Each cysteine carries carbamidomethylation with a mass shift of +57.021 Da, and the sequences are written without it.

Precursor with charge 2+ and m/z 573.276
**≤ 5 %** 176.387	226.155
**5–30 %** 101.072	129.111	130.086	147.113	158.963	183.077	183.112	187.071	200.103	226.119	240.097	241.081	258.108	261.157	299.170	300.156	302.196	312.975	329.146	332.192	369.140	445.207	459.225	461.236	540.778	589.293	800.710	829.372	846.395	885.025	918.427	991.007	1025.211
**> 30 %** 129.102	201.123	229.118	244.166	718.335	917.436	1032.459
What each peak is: imm. Q at 101.072, y1-H2O at 129.102, y1-NH3 at 130.086, y1 at 147.113, int(DA) at 187.071, int(AQ) at 200.103, a2 at 201.123, b2 at 229.118, int(QE-H2O) at 240.097, int(QE) at 258.108, y2 at 261.157, b3 at 300.156, int(AQE) at 329.146, y3 at 332.192, y8^2 at 459.225, y4 at 461.236, y5 at 589.293, y6 at 718.335, y7-NH3 at 829.372, y7 at 846.395, y8 at 917.436, y9 at 1032.459
Best match: IDAQEQEANK [99%]
Formula: C46H76N14O20
Monoisotopic mass: 1144.5360 Da
Intensity explained: 74%
Bond coverage: 9 of 9
Source protein: ATP synthase subunit d, mitochondrial (atp5pd, Q6PC77)
Residues: 90-99
Species: Danio rerio
Observed mass: 1144.537 Da
Residues the ladder does not order: none

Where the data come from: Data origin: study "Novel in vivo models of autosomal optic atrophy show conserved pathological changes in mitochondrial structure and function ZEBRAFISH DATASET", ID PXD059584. Origin (species): Danio rerio. Recorded for this sample: material: larval heads. Protease for the digest: trypsin. The measurements were made on Q Exactive. Peaks come from MaxQuant's processed lists, in which most multiply charged fragments are given as 1+.